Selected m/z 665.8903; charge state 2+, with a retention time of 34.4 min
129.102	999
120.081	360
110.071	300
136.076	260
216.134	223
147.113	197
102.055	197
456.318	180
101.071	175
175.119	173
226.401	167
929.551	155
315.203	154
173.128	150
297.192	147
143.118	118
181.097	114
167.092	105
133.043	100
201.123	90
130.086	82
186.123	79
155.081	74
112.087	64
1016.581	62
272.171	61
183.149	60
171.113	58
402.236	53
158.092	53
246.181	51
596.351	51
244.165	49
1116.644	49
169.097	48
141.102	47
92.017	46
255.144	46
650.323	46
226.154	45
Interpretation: SKVSPGAFTPLVK - 0.99
Modified residues: none
Formula: C62H103N15O17
Theoretical neutral mass: 1329.7656 Da
Matched intensity: 49%
Source protein: Decorin (DCN, P07585)
Protein positions: 118-130
Peptide ends: one end was not made by the enzyme
Ion assignments:
129.102: y1-H2O
120.081: F immonium
216.134: b2
147.113: y1
456.318: y4
929.551: y9
315.203: b3
297.192: b3-H2O
130.086: y1-NH3
1016.581: y10
402.236: b4
246.181: y2

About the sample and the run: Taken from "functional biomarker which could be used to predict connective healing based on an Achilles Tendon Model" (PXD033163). The sample derives from Homo sapiens. Sample details: material: Achilles tendon biopsy; clinical group: acute Achilles tendon rupture; method: C18 nanoLC, Q Exactive HF, data-dependent HCD. Proteolytic enzyme: trypsin. How were the ions fragmented? By HCD.